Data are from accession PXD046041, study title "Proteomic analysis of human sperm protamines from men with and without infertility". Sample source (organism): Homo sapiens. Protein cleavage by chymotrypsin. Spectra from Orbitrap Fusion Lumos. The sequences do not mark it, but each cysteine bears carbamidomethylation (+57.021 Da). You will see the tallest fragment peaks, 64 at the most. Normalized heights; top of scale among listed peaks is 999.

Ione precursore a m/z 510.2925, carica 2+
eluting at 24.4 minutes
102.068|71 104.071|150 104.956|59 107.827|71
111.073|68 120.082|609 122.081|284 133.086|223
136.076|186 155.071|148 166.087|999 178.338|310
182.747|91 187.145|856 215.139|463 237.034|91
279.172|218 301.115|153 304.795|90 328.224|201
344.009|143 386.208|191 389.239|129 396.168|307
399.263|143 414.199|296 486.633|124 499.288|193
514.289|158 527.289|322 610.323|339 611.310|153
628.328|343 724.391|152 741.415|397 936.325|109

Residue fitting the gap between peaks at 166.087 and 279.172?
A difference of 113.085 is observed; it matches leucine or isoleucine (L/I), residue mass 113.084.

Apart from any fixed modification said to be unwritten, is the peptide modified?
The answer is no.

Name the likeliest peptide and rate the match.
TIIADNIIF (0.99)

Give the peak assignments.
* 166.087 = y(1)
* 279.172 = y(2)
* 215.139 = b(2)
* 328.224 = b(3)
* 399.263 = b(4)
* 514.289 = b(5)
* 628.328 = b(6)
* 741.415 = b(7)
* 610.323 = b(6)-H2O
* 611.310 = b(6)-NH3
* 724.391 = b(7)-NH3
* 187.145 = a(2)
* 301.115 = internal-ADN
* 414.199 = internal-IADN
* 120.082 = imm F

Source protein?
Single-stranded DNA-binding protein, mitochondrial (SSBP1, Q04837), residues 131 to 139.

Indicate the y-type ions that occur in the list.
y1 and y2.

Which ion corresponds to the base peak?
The ion at m/z 166.087 is y(1), corresponding to the last residue (F), charge 1+.